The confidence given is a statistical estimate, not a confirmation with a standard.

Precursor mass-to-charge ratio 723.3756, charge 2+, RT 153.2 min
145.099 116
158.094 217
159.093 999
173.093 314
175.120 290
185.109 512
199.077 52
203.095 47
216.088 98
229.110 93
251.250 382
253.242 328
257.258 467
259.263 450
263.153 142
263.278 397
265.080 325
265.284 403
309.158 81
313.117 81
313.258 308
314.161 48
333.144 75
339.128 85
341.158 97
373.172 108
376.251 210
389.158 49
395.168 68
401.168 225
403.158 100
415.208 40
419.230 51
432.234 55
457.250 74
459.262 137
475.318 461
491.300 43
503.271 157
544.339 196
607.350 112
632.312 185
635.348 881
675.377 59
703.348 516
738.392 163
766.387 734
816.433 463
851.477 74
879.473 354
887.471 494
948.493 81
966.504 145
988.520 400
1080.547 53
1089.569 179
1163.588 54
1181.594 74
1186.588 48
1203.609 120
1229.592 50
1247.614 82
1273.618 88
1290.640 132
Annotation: y1 175.120 | y3 432.234 | y4 503.271 | y5 632.312 | y6 703.348 | y7 816.433 | y8 887.471 | y9 988.520 | y10 1089.569 | y11 1203.609 | y12 1290.640 | y1-NH3 158.094 | y3-NH3 415.208 | y11-NH3 1186.588 | y12-NH3 1273.618 | immonium W 159.093
Assignment: [Acetyl]-LSNTTAIAEAWAR [99%]
Modifications: acetylation on the N-terminus
Precursor mass error: +3.9 ppm
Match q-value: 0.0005
Neutral mass: 1444.737 Da

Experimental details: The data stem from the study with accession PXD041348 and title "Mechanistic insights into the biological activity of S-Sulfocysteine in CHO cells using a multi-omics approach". Sample: Cricetulus griseus. Experimental condition: run type: fraction series; strain: CHO-K1 GS; material: cells; extract: tryptic peptides, high pH reversed-phase fraction; fraction: fraction 4. Digestion of the proteins employed trypsin. Tandem mass spectra were obtained on timsTOF Pro.